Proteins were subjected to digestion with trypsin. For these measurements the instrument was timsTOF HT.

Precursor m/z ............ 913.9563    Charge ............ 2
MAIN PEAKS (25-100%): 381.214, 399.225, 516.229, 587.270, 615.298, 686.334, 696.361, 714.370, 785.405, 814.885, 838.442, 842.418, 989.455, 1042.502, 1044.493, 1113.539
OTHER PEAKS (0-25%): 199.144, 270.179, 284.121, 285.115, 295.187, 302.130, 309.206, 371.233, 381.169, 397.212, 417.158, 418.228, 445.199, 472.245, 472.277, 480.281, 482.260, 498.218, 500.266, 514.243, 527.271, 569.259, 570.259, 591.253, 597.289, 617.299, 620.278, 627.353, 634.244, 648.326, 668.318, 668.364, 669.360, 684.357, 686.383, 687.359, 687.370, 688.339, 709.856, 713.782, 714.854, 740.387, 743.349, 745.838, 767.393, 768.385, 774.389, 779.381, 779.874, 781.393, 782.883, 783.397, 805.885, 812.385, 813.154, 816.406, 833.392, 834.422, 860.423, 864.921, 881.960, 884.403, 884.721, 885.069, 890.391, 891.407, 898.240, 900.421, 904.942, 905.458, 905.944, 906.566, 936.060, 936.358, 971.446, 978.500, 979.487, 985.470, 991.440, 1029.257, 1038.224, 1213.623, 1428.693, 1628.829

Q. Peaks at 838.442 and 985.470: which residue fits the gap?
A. Peak-to-peak difference 147.028; matches methionine (M) with oxidation, residue mass 147.035.

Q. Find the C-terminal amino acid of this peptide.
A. Lysine, i.e. K.

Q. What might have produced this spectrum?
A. VVAETDVAGM[+15.9949]PNFVSFK (99%)

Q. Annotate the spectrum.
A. y3 (381.21), y4 (480.28), y5 (627.35), y7 (838.44), y8 (985.47), y9 (1042.50), y10 (1113.54), y13 (1428.69), y13 2+ (714.85), y14 2+ (779.38), y15 2+ (814.89), b2 (199.14), b3 (270.18), b4 (399.23), b5 (500.27), b6 (615.30), b7 (714.37), b8 (785.41), b9 (842.42), b10 (989.46), y9-CH4SO (978.50), y15-CH4SO 2+ (782.88), y15-H2O 2+ (805.89), b5-H2O (482.26), b6-H2O (597.29), b7-H2O (696.36), b8-H2O (767.39), b10-H2O (971.45), a5 (472.28), prec-H2O 2+ (904.94), internal-AETD (417.16)

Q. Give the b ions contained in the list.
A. b2, b3, b4, b5, b6, b7, b8, b9 and b10.